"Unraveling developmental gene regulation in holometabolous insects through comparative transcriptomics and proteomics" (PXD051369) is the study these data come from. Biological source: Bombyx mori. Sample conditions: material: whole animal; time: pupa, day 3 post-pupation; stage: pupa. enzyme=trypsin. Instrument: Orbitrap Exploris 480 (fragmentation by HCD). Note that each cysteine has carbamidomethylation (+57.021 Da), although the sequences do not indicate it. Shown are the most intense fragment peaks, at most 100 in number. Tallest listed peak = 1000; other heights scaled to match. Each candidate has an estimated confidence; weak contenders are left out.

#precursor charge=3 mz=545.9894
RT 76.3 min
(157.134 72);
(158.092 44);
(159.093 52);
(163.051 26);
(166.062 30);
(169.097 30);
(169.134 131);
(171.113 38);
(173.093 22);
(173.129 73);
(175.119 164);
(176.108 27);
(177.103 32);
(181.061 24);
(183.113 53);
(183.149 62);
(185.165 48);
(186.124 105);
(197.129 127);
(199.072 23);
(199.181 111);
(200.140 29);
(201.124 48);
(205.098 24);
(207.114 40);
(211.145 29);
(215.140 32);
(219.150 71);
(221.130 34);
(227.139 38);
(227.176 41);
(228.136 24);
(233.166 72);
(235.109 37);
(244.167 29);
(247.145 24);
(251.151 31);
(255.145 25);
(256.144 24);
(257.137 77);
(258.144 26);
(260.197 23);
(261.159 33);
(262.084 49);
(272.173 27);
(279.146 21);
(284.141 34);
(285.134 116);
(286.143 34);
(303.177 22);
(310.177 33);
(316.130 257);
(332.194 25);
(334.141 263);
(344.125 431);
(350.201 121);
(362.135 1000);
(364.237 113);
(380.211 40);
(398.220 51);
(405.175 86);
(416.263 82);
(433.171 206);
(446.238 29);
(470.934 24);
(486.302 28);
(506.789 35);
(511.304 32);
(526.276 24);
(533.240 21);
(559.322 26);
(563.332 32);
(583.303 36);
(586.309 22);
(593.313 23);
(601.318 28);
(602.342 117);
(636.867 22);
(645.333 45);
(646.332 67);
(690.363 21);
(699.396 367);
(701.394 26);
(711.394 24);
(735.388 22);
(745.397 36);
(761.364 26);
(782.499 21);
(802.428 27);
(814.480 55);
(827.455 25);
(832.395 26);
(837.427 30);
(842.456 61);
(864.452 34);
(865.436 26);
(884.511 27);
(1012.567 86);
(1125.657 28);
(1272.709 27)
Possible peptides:
1. IIHFIGAGKPWLQR (very high, 99%)
Modified residues: none | Chemical formula: C79H122N22O16 | Monoisotopic mass: 1634.9409 Da | Matched intensity: 23% | Bond coverage: 10 of 13 | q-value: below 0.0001 | Observed mass: 1634.946 Da | Order not shown by the fragments: G6-A7, G8-K9
Assignments: 175.119 y1 | 303.177 y2 | 416.263 y3 | 602.342 y4 | 699.396 y5 | 350.201 y5^2 | 884.511 y7 | 1012.567 y9 | 506.789 y9^2 | 1125.657 y10 | 563.332 y10^2 | 636.867 y11^2 | 227.176 b2 | 364.237 b3 | 511.304 b4 | 158.092 y1-NH3 | 199.181 a2 | 398.220 int. IHF | 159.093 imm W